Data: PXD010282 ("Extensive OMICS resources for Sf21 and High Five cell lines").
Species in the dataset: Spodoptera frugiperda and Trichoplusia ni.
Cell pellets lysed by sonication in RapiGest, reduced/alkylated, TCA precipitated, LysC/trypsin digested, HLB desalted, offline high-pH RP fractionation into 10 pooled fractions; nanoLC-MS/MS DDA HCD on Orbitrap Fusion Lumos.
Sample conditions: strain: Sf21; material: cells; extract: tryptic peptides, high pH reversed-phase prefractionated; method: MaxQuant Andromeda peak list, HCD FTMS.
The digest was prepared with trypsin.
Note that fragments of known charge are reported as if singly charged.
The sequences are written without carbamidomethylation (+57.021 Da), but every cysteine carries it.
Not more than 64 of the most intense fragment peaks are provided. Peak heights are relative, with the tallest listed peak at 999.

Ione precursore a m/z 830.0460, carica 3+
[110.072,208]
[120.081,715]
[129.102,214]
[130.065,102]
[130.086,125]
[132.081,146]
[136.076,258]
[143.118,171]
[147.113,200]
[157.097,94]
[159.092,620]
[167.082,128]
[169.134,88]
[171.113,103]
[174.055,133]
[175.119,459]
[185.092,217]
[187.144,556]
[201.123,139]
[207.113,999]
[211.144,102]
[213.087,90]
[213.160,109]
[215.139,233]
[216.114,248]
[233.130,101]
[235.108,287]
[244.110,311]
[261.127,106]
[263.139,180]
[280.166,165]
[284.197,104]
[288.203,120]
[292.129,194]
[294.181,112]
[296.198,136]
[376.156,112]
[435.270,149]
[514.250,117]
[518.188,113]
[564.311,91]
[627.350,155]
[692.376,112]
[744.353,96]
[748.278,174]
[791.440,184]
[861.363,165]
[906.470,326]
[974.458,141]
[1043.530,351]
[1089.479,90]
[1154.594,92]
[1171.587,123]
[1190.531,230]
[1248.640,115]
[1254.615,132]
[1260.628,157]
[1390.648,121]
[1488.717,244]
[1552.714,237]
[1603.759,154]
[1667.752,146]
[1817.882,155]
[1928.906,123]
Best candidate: SFGWETLDSFM(+15.99)QHDVQEFLR
Reliability: 99%
Modifications: oxidation on M11
Elemental formula: C112H158N28O35S
Theoretical neutral mass: 2487.1165 Da
Bond coverage: 13 of 19
Order not shown by the fragments: S1-F2, W4-L7, S9-M11
Peak assignments: {"110.072": "H immonium", "120.081": "F immonium", "159.092": "W immonium", "175.119": "y1", "187.144": "int(TL-CO)", "207.113": "a2", "215.139": "int(TL)", "216.114": "int(GW-CO)", "235.108": "b2", "244.110": "int(GW)", "288.203": "y2", "292.129": "b3", "435.270": "y3", "564.311": "y4", "692.376": "y5", "791.440": "y6", "906.470": "y7", "1043.530": "y8", "1171.587": "y9", "1254.615": "y10-CH4SO", "1488.717": "y12-CH4SO", "1552.714": "y12", "1603.759": "y13-CH4SO", "1667.752": "y13", "1817.882": "y15-CH4SO"}